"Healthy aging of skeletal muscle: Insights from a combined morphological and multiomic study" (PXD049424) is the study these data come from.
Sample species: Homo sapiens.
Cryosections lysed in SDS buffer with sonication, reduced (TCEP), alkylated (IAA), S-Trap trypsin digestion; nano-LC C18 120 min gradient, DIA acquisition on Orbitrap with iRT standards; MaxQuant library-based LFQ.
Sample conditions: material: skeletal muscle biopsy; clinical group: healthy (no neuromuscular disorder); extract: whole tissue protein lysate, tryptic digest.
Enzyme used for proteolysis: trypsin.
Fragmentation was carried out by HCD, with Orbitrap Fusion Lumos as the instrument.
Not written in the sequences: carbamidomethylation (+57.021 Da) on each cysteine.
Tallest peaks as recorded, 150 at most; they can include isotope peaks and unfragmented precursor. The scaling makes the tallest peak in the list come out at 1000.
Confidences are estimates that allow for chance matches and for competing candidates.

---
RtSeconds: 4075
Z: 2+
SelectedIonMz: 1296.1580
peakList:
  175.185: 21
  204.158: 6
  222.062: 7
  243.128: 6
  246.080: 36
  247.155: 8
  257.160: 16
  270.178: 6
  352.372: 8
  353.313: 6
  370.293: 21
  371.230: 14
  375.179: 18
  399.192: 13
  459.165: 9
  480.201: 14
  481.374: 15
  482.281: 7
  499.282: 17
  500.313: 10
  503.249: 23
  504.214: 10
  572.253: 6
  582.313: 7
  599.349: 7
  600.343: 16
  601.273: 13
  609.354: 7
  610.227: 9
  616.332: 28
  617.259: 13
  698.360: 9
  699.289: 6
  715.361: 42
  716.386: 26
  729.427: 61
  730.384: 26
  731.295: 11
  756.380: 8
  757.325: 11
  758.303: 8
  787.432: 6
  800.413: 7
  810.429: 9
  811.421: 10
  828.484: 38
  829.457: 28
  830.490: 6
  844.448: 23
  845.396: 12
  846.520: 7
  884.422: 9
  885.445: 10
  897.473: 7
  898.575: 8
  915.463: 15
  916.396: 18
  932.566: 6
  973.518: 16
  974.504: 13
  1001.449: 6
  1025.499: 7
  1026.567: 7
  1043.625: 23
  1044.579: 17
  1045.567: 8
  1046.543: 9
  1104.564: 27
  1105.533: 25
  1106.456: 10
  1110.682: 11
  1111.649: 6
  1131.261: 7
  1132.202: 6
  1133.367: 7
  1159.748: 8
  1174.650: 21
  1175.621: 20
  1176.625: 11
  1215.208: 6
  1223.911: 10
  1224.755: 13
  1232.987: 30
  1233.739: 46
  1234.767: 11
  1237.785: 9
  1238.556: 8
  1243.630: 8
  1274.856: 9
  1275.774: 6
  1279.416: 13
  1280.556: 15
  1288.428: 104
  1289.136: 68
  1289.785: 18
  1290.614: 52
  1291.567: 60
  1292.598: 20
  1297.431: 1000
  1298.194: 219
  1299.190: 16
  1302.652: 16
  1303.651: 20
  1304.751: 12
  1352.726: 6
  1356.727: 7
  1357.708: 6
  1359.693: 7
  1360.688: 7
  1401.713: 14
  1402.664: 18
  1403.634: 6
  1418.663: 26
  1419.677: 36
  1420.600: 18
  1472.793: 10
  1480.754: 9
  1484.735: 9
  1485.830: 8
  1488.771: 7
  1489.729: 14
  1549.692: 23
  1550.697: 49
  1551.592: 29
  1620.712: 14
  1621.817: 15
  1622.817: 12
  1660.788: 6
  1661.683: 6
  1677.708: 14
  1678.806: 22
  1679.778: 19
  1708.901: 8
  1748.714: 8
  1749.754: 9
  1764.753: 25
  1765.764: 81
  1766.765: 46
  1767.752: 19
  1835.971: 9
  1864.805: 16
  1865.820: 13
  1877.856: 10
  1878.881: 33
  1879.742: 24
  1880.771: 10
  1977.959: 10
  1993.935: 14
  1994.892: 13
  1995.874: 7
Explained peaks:
* 370.293 = b3
* 482.281 = b4-NH3
* 503.249 = y4
* 616.332 = y5
* 698.360 = b6-NH3
* 729.427 = y6
* 800.413 = b14-H2O(2+)
* 828.484 = b7
* 844.448 = y7
* 897.473 = b8-H2O
* 973.518 = y8
* 1026.567 = b9-NH3
Peptide: KKLETDISQIQGEM[Oxidation]EDIIQEAR isolated at M+1, probable, 85% / KKLETDISQQIGEM[Oxidation]EDIIQEAR isolated at M+1, unlikely, 5%
Modified residues: oxidation on M14
Chemical formula: C108H184N30O41S
Theoretical neutral mass: 2589.2956 Da
Explained intensity: 7%
Organism: Homo sapiens
Order not shown by the fragments: K1-L3, E4-I7, S8-M14, Q19-R22